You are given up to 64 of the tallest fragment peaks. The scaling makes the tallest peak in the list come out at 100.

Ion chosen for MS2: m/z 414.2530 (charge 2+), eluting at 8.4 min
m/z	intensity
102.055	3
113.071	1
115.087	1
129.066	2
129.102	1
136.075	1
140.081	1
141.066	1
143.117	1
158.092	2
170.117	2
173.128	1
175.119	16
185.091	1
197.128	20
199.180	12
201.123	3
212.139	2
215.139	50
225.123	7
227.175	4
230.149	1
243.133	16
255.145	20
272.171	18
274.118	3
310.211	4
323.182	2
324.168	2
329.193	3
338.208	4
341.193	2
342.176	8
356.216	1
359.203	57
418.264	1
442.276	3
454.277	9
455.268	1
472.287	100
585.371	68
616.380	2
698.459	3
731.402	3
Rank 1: EILLSPR
Confidence: 40%
Also possible: EILSLPR (10%); ELLSLPR (10%); IELLPSR (10%)
Observed mass: 826.491 Da
Peak assignments for the first candidate: 102.055: a1 | 158.092: y1-NH3 | 173.128: internal-LS-CO | 175.119: y1 | 185.091: internal-SP | 199.180: internal-IL-CO | 201.123: internal-LS | 215.139: a2 | 225.123: b2-H2O | 227.175: internal-IL | 243.133: b2 | 255.145: y2-NH3 | 272.171: y2 | 338.208: b3-H2O | 341.193: y3-H2O | 342.176: y3-NH3 | 356.216: b3 | 359.203: y3 | 454.277: y4-H2O | 472.287: y4 | 585.371: y5 | 698.459: y6

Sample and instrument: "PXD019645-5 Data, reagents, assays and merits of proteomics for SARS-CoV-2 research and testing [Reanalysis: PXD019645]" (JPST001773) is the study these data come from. The protease here was trypsin. The instrument used was Orbitrap Fusion Lumos.